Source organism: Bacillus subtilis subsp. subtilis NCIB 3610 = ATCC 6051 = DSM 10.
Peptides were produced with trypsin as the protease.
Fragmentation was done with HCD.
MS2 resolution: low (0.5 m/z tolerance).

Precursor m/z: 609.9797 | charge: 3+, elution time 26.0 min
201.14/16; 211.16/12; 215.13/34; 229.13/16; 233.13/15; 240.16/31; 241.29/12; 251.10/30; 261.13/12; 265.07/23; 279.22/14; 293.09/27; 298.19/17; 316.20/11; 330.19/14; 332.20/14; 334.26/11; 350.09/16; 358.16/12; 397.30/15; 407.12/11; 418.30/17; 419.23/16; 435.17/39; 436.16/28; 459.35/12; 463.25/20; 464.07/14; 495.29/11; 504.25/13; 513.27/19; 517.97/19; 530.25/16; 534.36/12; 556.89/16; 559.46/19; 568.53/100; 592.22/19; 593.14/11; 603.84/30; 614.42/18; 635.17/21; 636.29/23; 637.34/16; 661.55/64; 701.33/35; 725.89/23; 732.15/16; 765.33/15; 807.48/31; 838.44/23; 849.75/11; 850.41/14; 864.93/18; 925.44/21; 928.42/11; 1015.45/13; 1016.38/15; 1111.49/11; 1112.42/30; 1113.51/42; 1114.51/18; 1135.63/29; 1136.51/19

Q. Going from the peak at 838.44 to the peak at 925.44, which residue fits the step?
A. Between the peaks lies a gap of 87.00, matching serine (S), for which the residue mass is 87.03.

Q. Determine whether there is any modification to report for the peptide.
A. No modification to report.

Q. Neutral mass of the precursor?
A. M = (m/z − 1.00728) × 3 = 1826.917 Da.

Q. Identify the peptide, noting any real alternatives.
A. VDYEGEPLSHSTPIRK
Match confidence: 0.99

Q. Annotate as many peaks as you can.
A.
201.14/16 [?]; 211.16/12 [?]; 215.13/34 [b2]; 229.13/16 [?]; 233.13/15 [?]; 240.16/31 [?]; 241.29/12 [?]; 251.10/30 [?]; 261.13/12 [?]; 265.07/23 [?]; 279.22/14 [?]; 293.09/27 [?]; 298.19/17 [?]; 316.20/11 [?]; 330.19/14 [?]; 332.20/14 [?]; 334.26/11 [?]; 350.09/16 [a3]; 358.16/12 [?]; 397.30/15 [?]; 407.12/11 [?]; 418.30/17 [?]; 419.23/16 [?]; 435.17/39 [?]; 436.16/28 [?]; 459.35/12 [?]; 463.25/20 [y8 2+]; 464.07/14 [?]; 495.29/11 [y4-H2O]; 504.25/13 [?]; 513.27/19 [y4]; 517.97/19 [?]; 530.25/16 [?]; 534.36/12 [?]; 556.89/16 [?]; 559.46/19 [?]; 568.53/100 [y10 2+]; 592.22/19 [?]; 593.14/11 [?]; 603.84/30 [?]; 614.42/18 [y5]; 635.17/21 [?]; 636.29/23 [?]; 637.34/16 [?]; 661.55/64 [y12 2+]; 701.33/35 [y6]; 725.89/23 [y13 2+]; 732.15/16 [?]; 765.33/15 [?]; 807.48/31 [y14 2+]; 838.44/23 [y7]; 849.75/11 [?]; 850.41/14 [?]; 864.93/18 [y15 2+]; 925.44/21 [y8]; 928.42/11 [?]; 1015.45/13 [?]; 1016.38/15 [?]; 1111.49/11 [?]; 1112.42/30 [?]; 1113.51/42 [?]; 1114.51/18 [?]; 1135.63/29 [y10]; 1136.51/19 [y10 13C]